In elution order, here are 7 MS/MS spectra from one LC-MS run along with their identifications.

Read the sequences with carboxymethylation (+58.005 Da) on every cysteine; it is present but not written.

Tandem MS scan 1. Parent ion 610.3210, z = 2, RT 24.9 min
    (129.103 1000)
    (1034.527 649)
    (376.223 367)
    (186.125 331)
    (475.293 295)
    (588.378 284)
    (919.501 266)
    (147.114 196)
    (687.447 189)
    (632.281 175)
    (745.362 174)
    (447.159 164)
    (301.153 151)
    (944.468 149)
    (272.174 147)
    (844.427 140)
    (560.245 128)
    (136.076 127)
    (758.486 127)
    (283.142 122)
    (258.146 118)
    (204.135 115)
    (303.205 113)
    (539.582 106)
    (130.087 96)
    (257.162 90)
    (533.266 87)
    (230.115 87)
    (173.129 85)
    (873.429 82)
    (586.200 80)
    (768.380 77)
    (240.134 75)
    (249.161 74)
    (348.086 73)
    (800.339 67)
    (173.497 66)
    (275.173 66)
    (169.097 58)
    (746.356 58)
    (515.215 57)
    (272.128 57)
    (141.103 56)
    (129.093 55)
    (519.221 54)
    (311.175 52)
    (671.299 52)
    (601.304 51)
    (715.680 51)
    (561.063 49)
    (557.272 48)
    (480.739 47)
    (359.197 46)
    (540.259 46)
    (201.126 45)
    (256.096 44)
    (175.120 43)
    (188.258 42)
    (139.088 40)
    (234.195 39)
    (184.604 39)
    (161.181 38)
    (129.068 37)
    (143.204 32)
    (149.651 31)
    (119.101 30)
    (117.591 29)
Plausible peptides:
#1 GKDCAVIVTQK 0.99
Formula: C51H90N14O18S
Cleavages seen: 9 of 10
Taxon: Mus musculus
Fragment annotation: 129.10 = y1-H2O; 1034.53 = y9; 376.22 = y3; 186.13 = b2; 475.29 = y4; 588.38 = y5; 919.50 = y8; 147.11 = y1; 687.45 = y6; 632.28 = b6; 745.36 = b7; 447.16 = int. DCAV; 301.15 = b3; 844.43 = b8; 758.49 = y7; 283.14 = b3-H2O; 258.15 = y2-NH3; 130.09 = y1-NH3; 257.16 = y2-H2O; 230.12 = int. TQ; 173.13 = int. VT-CO; 348.09 = int. DCA; 275.17 = y2; 169.10 = b2-NH3; 359.20 = y3-NH3; 201.13 = int. VT

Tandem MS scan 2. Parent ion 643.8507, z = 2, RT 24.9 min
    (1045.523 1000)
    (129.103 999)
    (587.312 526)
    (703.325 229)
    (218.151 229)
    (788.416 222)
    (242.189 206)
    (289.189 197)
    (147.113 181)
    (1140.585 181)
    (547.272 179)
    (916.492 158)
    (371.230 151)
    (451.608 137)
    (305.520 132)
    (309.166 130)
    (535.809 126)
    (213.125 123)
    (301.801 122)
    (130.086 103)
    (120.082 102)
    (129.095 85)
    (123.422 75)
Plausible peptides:
#1 LKEQQLEEAAK 0.99
Formula: C55H95N15O20
Cleavages seen: 8 of 10
Taxon: Mus musculus
Fragment annotation: 1045.52 = y9; 129.10 = y1-H2O; 587.31 = y10(2+); 218.15 = y2; 788.42 = y7; 242.19 = b2; 289.19 = y3; 147.11 = y1; 1140.59 = b10; 547.27 = y5; 371.23 = b3; 130.09 = y1-NH3

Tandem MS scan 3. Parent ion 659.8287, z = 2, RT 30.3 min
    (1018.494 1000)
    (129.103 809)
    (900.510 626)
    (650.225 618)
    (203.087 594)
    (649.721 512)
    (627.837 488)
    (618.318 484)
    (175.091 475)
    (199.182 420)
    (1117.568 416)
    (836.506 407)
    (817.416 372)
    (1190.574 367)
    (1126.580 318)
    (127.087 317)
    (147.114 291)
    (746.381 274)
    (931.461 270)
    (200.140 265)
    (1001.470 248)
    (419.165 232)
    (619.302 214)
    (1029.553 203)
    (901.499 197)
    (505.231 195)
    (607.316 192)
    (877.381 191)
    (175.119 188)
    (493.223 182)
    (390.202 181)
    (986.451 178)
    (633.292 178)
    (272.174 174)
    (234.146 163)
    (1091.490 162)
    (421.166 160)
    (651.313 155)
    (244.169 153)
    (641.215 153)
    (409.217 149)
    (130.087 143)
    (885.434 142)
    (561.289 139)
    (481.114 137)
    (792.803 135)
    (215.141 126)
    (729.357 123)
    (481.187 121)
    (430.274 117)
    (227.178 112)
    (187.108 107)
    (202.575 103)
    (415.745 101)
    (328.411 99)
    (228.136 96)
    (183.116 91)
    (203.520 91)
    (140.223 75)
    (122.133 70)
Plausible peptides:
#1 KCEPIAM[+15.9949]TVPR 0.90
Formula: C55H95N15O18S2
Cleavages seen: 5 of 10
Taxon: Mus musculus
Fragment annotation: 900.51 = y8; 627.84 = parent-CH4SO(2+); 836.51 = y8-CH4SO; 1190.57 = y10; 419.17 = b3; 1029.55 = y9; 175.12 = y1; 272.17 = y2; 651.31 = parent-NH3(2+)

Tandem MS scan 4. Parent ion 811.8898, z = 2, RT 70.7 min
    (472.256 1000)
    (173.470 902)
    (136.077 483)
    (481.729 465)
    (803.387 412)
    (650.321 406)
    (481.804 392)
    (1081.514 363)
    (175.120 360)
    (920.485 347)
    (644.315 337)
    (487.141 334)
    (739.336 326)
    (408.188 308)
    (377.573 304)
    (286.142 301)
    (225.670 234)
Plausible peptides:
#1 AVLEECTSFIPEAR 0.90
Formula: C70H111N17O25S
Cleavages seen: 4 of 13
Taxon: Mus musculus
Fragment annotation: 472.26 = y4; 803.39 = parent-NH3(2+); 1081.51 = y9; 175.12 = y1; 920.49 = y8

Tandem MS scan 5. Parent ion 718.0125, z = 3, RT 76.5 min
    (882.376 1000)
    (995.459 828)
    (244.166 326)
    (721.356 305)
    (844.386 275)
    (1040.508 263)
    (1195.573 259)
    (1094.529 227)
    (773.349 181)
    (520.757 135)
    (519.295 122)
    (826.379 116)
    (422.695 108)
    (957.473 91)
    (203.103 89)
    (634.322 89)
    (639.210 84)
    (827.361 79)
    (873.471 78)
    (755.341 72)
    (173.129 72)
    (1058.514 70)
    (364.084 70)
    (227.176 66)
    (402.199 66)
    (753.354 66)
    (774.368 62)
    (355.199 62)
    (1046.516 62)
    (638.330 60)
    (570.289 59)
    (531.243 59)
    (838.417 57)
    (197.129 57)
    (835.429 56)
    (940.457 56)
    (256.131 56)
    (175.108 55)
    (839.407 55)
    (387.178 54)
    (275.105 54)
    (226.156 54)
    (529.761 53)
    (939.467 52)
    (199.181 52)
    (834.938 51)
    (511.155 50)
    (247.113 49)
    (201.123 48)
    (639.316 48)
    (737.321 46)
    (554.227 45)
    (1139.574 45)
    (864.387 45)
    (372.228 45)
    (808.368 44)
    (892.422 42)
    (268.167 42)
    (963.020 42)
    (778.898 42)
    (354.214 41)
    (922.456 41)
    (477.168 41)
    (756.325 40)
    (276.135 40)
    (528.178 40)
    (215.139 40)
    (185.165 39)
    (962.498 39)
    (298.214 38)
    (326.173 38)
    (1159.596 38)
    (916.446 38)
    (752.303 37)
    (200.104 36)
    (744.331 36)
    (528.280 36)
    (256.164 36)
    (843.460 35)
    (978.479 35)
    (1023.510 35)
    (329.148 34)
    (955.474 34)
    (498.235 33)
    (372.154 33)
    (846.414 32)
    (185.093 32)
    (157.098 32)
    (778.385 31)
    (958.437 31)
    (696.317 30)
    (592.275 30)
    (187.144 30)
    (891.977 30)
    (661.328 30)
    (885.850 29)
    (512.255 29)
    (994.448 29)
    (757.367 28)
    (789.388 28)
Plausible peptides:
#1 TTAQEGGQALTVICSDFQPK 0.99
Formula: C91H146N24O34S
Cleavages seen: 14 of 19
Taxon: Mus musculus
Fragment annotation: 882.38 = y7; 995.46 = y8; 244.17 = y2; 721.36 = y6; 844.39 = b9; 1040.51 = b11-H2O; 1195.57 = y10; 1094.53 = y9; 773.35 = b8; 519.30 = y4; 826.38 = b9-H2O; 957.47 = b10; 203.10 = b2; 634.32 = y5; 827.36 = b9-NH3; 755.34 = b8-H2O; 173.13 = int. TV-CO; 1058.51 = b11; 364.08 = int. CSD; 402.20 = b4; 774.37 = y14-NH3(2+); 355.20 = y3-NH3; 531.24 = b5; 197.13 = int. LT-H2O; 940.46 = b10-NH3; 256.13 = b3-H2O; 175.11 = a2; 275.11 = int. IC; 226.16 = y2-H2O; 939.47 = b10-H2O; 511.16 = int. CSDF; 247.11 = int. IC-CO; 201.12 = int. TV; 1139.57 = b12-H2O; 372.23 = y3; 354.21 = y3-H2O; 477.17 = int. ICSD; 756.33 = b8-NH3; 276.14 = int. FQ; 215.14 = int. LT; 200.10 = int. AQ; 329.15 = int. AQE; 498.24 = y8(2+); 372.15 = int. QEGG; 185.09 = b2-H2O; 187.14 = int. LT-CO

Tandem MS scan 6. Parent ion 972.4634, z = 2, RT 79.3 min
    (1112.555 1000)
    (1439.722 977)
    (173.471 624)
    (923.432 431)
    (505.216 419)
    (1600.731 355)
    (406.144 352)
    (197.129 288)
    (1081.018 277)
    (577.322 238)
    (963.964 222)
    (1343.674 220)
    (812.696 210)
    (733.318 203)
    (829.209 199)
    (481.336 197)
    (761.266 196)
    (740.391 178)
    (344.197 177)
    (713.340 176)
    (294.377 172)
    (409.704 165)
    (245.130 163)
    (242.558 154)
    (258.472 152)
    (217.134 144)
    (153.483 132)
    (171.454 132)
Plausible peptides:
#1 VPFCPMVGSEVYSTEIK 0.90
Formula: C87H134N18O28S2
Cleavages seen: 7 of 16
Taxon: Mus musculus
Fragment annotation: 1112.56 = y10; 1439.72 = y13; 505.22 = b4; 1600.73 = y14; 406.14 = int. PFC; 197.13 = b2; 577.32 = y5; 963.96 = parent-NH3(2+); 733.32 = b6; 740.39 = y6; 344.20 = b3; 245.13 = int. PF; 217.13 = int. PF-CO

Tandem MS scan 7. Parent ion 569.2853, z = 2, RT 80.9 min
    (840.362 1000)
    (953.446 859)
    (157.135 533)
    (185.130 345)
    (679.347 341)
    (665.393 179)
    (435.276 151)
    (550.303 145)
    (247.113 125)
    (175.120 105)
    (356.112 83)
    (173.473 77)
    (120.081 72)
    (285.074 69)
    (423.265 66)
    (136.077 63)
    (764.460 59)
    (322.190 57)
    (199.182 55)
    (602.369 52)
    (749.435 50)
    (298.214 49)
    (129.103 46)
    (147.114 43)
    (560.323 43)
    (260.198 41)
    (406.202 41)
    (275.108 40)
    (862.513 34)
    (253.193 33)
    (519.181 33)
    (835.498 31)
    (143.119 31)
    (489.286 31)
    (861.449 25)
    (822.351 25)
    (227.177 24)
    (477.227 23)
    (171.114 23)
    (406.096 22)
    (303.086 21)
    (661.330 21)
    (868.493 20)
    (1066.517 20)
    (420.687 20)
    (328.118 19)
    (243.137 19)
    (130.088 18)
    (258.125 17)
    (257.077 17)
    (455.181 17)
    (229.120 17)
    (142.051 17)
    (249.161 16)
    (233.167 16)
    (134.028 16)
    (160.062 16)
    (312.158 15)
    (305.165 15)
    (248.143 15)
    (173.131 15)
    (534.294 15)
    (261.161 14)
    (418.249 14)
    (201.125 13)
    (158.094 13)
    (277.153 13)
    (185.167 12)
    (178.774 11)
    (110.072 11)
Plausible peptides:
#1 ALLCEDLFR 0.99
Formula: C50H80N12O16S
Cleavages seen: 7 of 8
Taxon: Mus musculus
Fragment annotation: 840.36 = y6; 953.45 = y7; 157.14 = a2; 185.13 = b2; 679.35 = y5; 435.28 = y3; 550.30 = y4; 247.11 = int. LC-CO; 175.12 = y1; 120.08 = imm. F; 322.19 = y2; 199.18 = int. LL-CO; 298.21 = b3; 275.11 = int. LC; 519.18 = int. LCED; 822.35 = y6-H2O; 227.18 = int. LL; 477.23 = y7(2+); 406.10 = int. CED; 661.33 = y5-H2O; 420.69 = y6(2+); 229.12 = int. DL; 233.17 = int. LF-CO; 305.17 = y2-NH3; 261.16 = int. LF; 418.25 = y3-NH3; 201.13 = int. DL-CO; 158.09 = y1-NH3

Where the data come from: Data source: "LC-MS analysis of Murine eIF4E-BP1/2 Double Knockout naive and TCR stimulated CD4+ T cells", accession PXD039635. The sample comes from Mus musculus. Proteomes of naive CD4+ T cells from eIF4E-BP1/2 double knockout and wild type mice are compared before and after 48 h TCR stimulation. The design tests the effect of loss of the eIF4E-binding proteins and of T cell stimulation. Sorted naive CD4+ T cells lysed in RIPA, run into a stacking gel band, reduced, alkylated, trypsin digested; nanoLC (C18, 3 h gradient) on Orbitrap Fusion, HCD. The sample: material: CD4+ T cells. Proteins were proteolysed with trypsin. Instrument of acquisition: Orbitrap Fusion.